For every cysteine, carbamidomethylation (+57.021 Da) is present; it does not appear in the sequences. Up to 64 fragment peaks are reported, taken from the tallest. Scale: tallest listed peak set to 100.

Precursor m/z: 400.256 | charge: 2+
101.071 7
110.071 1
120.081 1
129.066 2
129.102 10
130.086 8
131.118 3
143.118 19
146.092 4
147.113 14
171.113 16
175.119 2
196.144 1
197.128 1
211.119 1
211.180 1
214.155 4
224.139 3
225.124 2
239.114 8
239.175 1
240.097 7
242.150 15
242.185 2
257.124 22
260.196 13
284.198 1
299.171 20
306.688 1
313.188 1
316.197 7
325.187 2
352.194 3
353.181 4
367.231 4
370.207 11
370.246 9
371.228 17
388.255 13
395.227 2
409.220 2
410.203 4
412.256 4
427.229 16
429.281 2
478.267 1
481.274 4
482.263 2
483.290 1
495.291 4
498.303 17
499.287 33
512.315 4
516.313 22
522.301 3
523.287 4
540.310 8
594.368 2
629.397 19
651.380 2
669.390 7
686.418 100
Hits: {"LGIQQLK": "almost certain"}
Mods: none; Elemental formula: C36H66N10O10; Cleavages seen: 6 of 6; Measured neutral mass: 798.497 Da; Residues the ladder does not order: none
Ions assigned:
101.071 immonium Q
129.102 y1-H2O+
130.086 y1-NH3+
143.118 a2+
147.113 y1+
171.113 b2+
214.155 IQ-CO internal
242.150 IQ internal
242.185 y2-H2O+
257.124 QQ internal
260.196 y2+
284.198 b3+
299.171 GIQ internal
306.688 y5-NH3++
370.207 IQQ internal
370.246 y3-H2O+
371.228 y3-NH3+
388.255 y3+
395.227 b4-NH3+
412.256 b4+
427.229 GIQQ internal
483.290 IQQL internal
498.303 y4-H2O+
499.287 y4-NH3+
512.315 a5+
516.313 y4+
522.301 b5-H2O+
523.287 b5-NH3+
540.310 b5+
629.397 y5+
669.390 y6-NH3+
686.418 y6+

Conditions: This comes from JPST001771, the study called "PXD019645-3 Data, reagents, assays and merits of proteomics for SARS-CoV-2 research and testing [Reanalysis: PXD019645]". Recorded for this sample: material: cells. The proteins were cleaved with trypsin. MS/MS acquired on Orbitrap Fusion Lumos.